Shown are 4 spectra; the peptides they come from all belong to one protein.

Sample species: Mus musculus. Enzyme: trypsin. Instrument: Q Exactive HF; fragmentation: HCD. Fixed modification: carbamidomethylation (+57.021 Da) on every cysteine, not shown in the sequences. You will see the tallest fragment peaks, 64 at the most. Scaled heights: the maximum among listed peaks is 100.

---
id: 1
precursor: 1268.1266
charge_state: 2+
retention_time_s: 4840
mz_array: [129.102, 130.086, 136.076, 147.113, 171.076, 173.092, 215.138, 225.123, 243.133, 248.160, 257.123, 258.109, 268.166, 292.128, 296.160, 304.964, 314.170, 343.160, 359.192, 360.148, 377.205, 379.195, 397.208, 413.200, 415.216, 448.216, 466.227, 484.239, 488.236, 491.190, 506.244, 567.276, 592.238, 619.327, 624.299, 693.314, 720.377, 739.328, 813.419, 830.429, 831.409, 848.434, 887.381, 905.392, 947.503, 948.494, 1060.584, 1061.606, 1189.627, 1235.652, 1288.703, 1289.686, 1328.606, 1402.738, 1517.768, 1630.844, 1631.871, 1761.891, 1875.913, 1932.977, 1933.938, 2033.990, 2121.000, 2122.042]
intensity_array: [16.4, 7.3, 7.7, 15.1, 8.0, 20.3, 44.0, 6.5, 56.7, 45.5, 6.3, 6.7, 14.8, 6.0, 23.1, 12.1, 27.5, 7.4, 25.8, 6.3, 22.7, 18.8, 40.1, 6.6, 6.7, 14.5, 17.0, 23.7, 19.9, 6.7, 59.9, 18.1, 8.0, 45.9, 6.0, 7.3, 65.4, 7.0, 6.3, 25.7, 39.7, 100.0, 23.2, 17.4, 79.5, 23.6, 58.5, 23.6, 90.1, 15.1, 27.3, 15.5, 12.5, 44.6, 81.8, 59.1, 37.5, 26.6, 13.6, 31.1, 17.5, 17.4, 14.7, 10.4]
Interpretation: ELATSTGNMLDNVELVQTLEETK [99%]
Marked peaks:
129.10,y1-H2O
130.09,y1-NH3
147.11,y1
173.09,int AT
215.14,a2
225.12,b2-H2O
243.13,b2
248.16,y2
296.16,b3-H2O
314.17,b3
343.16,int LDN
359.19,y3-H2O
360.15,int STGN
377.21,y3
397.21,b4-H2O
415.22,b4
484.24,b5-H2O
488.24,y4-H2O
506.24,y4
619.33,y5
720.38,y6
830.43,y7-H2O
831.41,y7-NH3
848.43,y7
887.38,b9-H2O
905.39,b9
947.50,y8
1060.58,y9
1189.63,y10
1288.70,y11
1328.61,b13-H2O
1402.74,y12
1517.77,y13
1630.84,y14
1761.89,y15
1875.91,y16
2033.99,y18

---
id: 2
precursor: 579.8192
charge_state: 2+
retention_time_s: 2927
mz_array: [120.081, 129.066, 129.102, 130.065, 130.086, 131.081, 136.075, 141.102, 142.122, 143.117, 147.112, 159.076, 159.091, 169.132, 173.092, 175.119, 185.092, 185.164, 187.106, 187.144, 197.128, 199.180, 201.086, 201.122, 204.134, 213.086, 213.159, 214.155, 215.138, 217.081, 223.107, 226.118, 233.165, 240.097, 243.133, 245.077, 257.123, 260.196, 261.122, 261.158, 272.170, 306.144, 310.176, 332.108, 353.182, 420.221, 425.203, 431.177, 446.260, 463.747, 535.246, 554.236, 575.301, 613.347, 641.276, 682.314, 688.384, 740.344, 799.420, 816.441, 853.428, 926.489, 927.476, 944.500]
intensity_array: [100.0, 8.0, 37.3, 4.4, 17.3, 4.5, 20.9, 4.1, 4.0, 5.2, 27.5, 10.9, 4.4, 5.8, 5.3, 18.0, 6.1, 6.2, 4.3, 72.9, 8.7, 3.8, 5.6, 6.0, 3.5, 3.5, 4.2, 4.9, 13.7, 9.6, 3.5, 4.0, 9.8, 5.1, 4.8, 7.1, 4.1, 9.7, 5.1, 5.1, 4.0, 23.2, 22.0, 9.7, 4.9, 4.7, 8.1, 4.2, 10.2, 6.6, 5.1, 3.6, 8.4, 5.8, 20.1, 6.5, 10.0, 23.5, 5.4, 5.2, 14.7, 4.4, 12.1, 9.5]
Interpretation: TIQQLEGEIK [99%]
Marked peaks:
129.10,y1-H2O
130.09,y1-NH3
147.11,y1
187.14,a2
197.13,b2-H2O
215.14,b2
260.20,y2
446.26,y4
463.75,y8-H2O^2
575.30,y5
688.38,y6
799.42,y7-NH3
816.44,y7
926.49,y8-H2O
927.48,y8-NH3
944.50,y8

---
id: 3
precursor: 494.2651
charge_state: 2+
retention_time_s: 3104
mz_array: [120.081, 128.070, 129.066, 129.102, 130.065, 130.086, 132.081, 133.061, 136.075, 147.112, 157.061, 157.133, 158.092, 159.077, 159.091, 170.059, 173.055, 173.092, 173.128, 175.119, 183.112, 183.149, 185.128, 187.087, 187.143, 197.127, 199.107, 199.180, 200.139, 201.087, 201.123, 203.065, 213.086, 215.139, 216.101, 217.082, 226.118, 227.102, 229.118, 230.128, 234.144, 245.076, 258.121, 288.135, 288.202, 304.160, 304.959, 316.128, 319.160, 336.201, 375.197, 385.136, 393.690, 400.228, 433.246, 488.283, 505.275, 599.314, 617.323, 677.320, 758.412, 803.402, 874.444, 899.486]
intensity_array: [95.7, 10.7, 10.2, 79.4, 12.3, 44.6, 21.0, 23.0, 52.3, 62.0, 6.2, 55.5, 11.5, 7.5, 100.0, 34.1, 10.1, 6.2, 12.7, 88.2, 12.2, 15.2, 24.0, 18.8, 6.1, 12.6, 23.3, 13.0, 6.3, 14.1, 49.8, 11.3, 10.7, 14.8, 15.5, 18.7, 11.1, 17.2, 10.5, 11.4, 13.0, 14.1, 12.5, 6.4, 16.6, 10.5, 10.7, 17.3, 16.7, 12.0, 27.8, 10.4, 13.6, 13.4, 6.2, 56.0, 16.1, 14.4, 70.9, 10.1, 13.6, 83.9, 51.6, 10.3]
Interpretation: IAWEIAER [99%]
Marked peaks:
157.13,a2
158.09,y1-NH3
159.09,immonium W
175.12,y1
185.13,b2
304.16,y2
375.20,y3
393.69,y6-NH3^2
488.28,y4
599.31,y5-H2O
617.32,y5
803.40,y6
874.44,y7

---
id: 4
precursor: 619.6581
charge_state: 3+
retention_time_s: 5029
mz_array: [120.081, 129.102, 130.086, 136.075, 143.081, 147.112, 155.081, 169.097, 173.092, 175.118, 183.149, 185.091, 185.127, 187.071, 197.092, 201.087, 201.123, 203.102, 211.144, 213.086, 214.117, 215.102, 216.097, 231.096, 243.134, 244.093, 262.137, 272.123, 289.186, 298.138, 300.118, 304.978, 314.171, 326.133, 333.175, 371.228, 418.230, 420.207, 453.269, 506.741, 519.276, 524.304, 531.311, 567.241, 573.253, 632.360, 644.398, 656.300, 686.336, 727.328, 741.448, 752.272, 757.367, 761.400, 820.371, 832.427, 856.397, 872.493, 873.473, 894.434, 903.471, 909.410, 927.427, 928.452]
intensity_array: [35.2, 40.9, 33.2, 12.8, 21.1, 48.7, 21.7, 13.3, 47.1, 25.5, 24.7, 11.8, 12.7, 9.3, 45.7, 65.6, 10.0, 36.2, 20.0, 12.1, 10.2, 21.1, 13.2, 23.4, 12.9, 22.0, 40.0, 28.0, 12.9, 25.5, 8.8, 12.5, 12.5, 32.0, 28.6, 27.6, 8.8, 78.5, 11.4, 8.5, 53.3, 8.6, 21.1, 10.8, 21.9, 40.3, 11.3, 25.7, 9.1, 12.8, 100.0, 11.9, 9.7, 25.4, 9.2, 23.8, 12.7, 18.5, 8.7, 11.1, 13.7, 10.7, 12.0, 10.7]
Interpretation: AEAETALAEVMPILEAAK [99%]
Marked peaks:
129.10,y1-H2O
130.09,y1-NH3
147.11,y1
173.09,a2
201.09,b2
201.12,y2-NH3
272.12,b3
289.19,y3
314.17,int LAE
371.23,y7^2
418.23,y4
453.27,int PILE
524.30,int PILEA
531.31,y5
573.25,b6
644.40,y6
686.34,b7
741.45,y7
757.37,b8
872.49,y8

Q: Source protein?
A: Dynein, axonemal, heavy chain 10 (Dnah10, D3YYQ8).